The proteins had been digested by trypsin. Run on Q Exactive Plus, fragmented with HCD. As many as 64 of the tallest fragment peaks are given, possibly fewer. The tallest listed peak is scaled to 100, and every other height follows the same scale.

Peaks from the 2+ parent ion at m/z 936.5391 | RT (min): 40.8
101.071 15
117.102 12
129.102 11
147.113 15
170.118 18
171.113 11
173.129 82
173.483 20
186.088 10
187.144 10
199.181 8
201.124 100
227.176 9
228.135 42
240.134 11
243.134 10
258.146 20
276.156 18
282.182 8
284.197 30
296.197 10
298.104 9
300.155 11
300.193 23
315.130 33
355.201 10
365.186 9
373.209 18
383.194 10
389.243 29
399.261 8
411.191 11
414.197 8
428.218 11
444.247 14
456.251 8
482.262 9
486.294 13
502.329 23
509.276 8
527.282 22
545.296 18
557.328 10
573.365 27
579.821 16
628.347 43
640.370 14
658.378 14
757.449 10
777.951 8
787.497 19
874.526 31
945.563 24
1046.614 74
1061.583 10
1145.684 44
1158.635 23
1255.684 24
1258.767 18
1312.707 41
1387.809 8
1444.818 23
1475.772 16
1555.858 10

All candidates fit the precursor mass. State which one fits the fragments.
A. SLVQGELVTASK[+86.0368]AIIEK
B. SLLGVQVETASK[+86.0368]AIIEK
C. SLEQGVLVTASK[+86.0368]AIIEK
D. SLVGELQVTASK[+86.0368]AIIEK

It's A: SLVQGELVTASK[+86.0368]AIIEK. Matches among the b and y ions: 15 for A, 10 for B, 12 for C and 12 for D.

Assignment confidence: good
Peaks accounted for:
147.113 y1
276.156 y2
389.243 y3
502.329 y4
573.365 y5
787.497 y6
874.526 y7
945.563 y8
1046.614 y9
1145.684 y10
1258.767 y11
1387.809 y12
1444.818 y13
201.124 b2
300.193 b3
129.102 y1-H2O
258.146 y2-H2O
1555.858 y14-NH3
777.951 y14-H2O²⁺
282.182 b3-H2O
173.129 a2
186.088 int. QG
199.181 int. II-CO
227.176 int. II
228.135 int. VQ
243.134 int. EL
300.155 int. GEL
315.130 int. QGE
355.201 int. ASK[+86.0368]-H2O
373.209 int. ASK[+86.0368]
399.261 int. K[+86.0368]AI
414.197 int. VQGE
428.218 int. QGEL
444.247 int. ASK[+86.0368]A
486.294 int. SK[+86.0368]AI
101.071 Q immonium